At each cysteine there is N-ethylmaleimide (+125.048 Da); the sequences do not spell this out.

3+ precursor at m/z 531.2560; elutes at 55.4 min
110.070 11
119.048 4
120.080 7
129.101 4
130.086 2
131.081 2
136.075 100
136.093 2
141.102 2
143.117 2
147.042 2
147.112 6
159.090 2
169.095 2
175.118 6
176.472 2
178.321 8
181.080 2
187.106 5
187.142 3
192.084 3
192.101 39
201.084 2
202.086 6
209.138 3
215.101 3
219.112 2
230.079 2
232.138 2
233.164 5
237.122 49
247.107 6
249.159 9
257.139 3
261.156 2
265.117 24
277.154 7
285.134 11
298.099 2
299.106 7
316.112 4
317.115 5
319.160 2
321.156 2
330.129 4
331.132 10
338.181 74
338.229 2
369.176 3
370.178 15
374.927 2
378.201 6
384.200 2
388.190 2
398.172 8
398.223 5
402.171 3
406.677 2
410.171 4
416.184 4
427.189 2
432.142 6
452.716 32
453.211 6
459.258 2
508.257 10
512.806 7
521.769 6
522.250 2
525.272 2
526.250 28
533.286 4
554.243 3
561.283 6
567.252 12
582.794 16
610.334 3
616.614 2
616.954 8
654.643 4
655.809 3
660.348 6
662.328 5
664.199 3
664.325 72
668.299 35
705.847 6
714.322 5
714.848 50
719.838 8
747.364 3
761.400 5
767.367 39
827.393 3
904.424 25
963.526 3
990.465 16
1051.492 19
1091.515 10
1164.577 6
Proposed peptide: YTYLFHVTNDYR - 99%
Mods: none | Elemental formula: C75H102N18O21 | Calculated mass: 1590.7467 Da | Matched intensity: 68% | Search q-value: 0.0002 | Residues whose order the peaks leave open: none
Fragment assignments: y1 175.12; y2 338.18; y3 453.21; y4 567.25; y5 668.30; y6 767.37; y7 904.42; y7²⁺ 452.72; y8 1051.49; y8²⁺ 526.25; y9 1164.58; y9²⁺ 582.79; y10²⁺ 664.33; y11²⁺ 714.85; b2 265.12; y2-NH3 321.16; y10-NH3²⁺ 655.81; y11-H2O²⁺ 705.85; b2-H2O 247.11; b3-H2O 410.17; a2 237.12; internal-YL-CO 249.16; internal-FH-CO 257.14; internal-YL 277.15; internal-FH 285.13; internal-TYL 378.20; internal-FHV 384.20; internal-TYLF 525.27; internal-YLFH 561.28; immonium H 110.07; immonium F 120.08; immonium Y 136.08

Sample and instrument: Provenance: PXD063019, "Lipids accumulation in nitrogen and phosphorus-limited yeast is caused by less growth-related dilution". Species listed for the study: Yarrowia lipolytica and Rhodotorula toruloides. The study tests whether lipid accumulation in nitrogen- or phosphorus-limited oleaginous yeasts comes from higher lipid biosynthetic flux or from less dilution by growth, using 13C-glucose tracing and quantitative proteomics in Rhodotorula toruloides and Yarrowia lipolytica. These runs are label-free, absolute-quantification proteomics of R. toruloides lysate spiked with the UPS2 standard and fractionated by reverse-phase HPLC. Recorded for this sample: strain: IFO0880; material: cells; method: label-free data-dependent acquisition, Orbitrap Fusion Lumos. The peptides come from proteins digested with trypsin. Precursors were fragmented using HCD.